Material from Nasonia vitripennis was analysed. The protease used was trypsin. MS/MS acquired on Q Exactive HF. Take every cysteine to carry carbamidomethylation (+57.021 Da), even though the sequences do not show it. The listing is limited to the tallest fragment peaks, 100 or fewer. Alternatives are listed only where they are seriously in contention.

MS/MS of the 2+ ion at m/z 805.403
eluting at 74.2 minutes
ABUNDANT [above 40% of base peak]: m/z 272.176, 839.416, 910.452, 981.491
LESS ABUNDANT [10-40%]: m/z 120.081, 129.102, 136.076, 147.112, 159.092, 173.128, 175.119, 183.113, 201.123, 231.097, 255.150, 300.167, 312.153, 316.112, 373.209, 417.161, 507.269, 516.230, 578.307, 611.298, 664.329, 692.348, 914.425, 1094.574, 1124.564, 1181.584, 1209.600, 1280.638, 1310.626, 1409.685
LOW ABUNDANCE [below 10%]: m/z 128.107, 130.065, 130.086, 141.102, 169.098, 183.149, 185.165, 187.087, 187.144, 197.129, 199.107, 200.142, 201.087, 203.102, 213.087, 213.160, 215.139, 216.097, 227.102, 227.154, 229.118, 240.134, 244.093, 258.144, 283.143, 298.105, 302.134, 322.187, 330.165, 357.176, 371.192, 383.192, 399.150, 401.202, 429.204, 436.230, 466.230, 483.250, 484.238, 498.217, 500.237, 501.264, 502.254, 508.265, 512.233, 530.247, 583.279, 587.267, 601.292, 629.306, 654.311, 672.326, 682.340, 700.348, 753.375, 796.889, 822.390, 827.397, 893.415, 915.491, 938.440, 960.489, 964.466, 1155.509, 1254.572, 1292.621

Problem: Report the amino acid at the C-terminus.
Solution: Arginine, written R.

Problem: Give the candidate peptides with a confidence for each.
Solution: VTEADLAAFNAANFR - 0.99

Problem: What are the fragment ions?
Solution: 175.119 -> y1, 322.187 -> y2, 436.230 -> y3, 507.269 -> y4, 578.307 -> y5, 692.348 -> y6, 839.416 -> y7, 910.452 -> y8, 981.491 -> y9, 1094.574 -> y10, 1209.600 -> y11, 1280.638 -> y12, 1409.685 -> y13, 201.123 -> b2, 330.165 -> b3, 401.202 -> b4, 516.230 -> b5, 700.348 -> b7, 822.390 -> y7-NH3, 964.466 -> y9-NH3, 183.113 -> b2-H2O, 312.153 -> b3-H2O, 383.192 -> b4-H2O, 498.217 -> b5-H2O, 611.298 -> b6-H2O, 682.340 -> b7-H2O, 753.375 -> b8-H2O, 173.128 -> a2, 373.209 -> a4, 796.889 -> precursor-NH3(2+), 201.087 -> int. EA, 203.102 -> int. TE-CO, 213.087 -> int. TE-H2O, 229.118 -> int. DL, 231.097 -> int. TE, 298.105 -> int. EAD-H2O, 302.134 -> int. TEA, 316.112 -> int. EAD, 371.192 -> int. ADLA, 417.161 -> int. TEAD, 120.081 -> imm. F